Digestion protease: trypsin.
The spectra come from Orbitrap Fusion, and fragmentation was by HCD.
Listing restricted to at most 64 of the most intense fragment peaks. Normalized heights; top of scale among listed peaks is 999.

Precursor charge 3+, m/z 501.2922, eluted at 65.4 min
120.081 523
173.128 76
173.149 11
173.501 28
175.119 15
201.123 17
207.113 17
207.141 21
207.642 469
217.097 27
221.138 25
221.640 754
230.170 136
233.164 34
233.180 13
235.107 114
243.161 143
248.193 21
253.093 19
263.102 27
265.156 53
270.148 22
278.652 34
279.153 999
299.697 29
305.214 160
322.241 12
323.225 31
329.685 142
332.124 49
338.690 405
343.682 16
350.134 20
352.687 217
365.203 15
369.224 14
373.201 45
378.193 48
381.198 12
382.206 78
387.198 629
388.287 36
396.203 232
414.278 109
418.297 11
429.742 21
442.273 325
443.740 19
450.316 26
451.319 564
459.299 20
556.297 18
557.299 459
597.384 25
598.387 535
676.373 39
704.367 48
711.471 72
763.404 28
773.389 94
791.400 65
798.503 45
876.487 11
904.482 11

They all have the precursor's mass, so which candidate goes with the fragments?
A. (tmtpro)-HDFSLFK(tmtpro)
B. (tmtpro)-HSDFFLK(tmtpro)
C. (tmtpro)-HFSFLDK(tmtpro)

A

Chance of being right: 0.99
Peak annotations: {"120.081": "imm. F", "173.128": "int(SL-CO)", "201.123": "int(SL)", "207.113": "int(FS-CO)", "217.097": "int(FS-H2O)", "221.640": "b1++", "235.107": "int(FS)", "263.102": "int(DF)", "270.148": "b2-H2O++", "279.153": "b2++", "299.697": "y2++", "305.214": "whole tag", "332.124": "int(DFS-H2O)", "343.682": "b3-H2O++", "350.134": "int(DFS)", "352.687": "b3++", "387.198": "b4-H2O++", "396.203": "b4++", "414.278": "a1", "442.273": "b1", "443.740": "b5-H2O++", "451.319": "y1", "557.299": "b2", "598.387": "y2", "676.373": "a3", "704.367": "b3", "711.471": "y3", "763.404": "a4", "773.389": "b4-H2O", "791.400": "b4", "798.503": "y4", "876.487": "a5", "904.482": "b5"}